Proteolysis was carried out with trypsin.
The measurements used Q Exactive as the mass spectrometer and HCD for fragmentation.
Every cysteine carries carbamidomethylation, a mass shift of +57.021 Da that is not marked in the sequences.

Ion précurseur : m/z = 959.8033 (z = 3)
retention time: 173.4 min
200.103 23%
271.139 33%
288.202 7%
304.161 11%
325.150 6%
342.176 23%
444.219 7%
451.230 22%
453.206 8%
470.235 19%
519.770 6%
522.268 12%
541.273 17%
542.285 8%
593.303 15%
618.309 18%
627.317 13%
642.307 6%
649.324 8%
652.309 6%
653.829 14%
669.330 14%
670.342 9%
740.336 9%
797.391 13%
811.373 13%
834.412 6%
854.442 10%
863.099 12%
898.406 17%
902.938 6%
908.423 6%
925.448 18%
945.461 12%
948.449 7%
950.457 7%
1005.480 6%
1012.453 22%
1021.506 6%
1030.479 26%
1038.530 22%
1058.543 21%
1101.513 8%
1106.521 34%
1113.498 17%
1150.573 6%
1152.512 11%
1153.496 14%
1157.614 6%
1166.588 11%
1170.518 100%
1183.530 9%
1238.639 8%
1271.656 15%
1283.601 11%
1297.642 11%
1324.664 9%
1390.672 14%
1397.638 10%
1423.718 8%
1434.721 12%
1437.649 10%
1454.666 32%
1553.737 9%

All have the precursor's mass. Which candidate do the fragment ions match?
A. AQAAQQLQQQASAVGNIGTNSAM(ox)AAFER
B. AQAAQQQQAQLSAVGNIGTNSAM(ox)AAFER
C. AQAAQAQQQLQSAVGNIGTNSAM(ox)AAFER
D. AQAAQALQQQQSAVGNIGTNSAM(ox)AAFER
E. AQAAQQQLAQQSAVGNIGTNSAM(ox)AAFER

Option C. The matched b and y ions number 22 for A, 23 for B, 27 for C, 24 for D and 23 for E.

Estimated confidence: 99%
Peak annotations:
200.103	b2
271.139	b3
304.161	y2
325.150	b4-NH3
342.176	b4
451.230	y3
453.206	b5-NH3
470.235	b5
522.268	y4
541.273	b6
593.303	y5
642.307	y12++
652.309	b7-NH3
669.330	b7
740.336	y6
797.391	b8
811.373	y7
834.412	y8-CH4SO
898.406	y8
908.423	b9-NH3
925.448	b9
948.449	y9-CH4SO
1012.453	y9
1021.506	b10-NH3
1038.530	b10
1106.521	y11-CH4SO
1113.498	y10
1152.512	y11-H2O
1153.496	y11-NH3
1166.588	b11
1170.518	y11
1283.601	y12
1324.664	b13
1390.672	y14-CH4SO
1397.638	y13
1423.718	b14
1437.649	y14-NH3
1454.666	y14
1553.737	y15